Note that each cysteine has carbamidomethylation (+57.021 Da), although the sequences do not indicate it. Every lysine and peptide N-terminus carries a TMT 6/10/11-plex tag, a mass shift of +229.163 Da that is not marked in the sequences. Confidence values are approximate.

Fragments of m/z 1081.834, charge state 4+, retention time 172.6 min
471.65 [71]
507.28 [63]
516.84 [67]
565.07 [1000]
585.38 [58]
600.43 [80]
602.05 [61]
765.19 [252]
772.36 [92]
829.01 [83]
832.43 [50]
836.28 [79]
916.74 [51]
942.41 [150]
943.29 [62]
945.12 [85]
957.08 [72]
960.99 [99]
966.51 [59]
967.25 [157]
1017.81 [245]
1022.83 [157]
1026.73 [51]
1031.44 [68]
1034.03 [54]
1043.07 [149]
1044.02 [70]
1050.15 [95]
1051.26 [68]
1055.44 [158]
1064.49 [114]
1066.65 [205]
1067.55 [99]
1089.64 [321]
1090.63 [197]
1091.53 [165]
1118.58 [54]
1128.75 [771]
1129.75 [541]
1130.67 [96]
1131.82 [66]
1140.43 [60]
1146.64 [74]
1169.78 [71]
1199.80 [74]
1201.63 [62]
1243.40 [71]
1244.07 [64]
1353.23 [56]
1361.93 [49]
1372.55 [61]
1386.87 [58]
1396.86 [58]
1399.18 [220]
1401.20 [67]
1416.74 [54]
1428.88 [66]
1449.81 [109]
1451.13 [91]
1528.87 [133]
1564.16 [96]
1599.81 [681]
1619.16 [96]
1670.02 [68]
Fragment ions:
565.07,y8++
1128.75,y8
1129.75,y8 isotope
1089.64,b8
765.19,b12++
1399.18,y24++
1090.63,b8 isotope
1022.83,y17++
942.41,b7
1528.87,b12
772.36,b5
600.43,y9++
1199.80,y9
1243.40,b21++
1031.44,y7
1244.07,y21++
943.29,b7 isotope
Call: TPSEQVAFPTQLPIVTLTQGFGQQVVEAPPVDTQDK (very likely)
Modifications: only the fixed ones | Matched intensity: 48% | Cleavages seen: 10 of 35

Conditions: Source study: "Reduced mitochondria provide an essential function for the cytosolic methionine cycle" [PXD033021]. In terms of species, the sample is from Paratrimastix pyriformis. Sample conditions: material: cells; tmt channels: differential centrifugation subcellular fractions (LOPIT). The enzyme used for digestion was trypsin. MS2 spectra: CID, acquired on Orbitrap Fusion. Fragment tolerance: 0.5 m/z.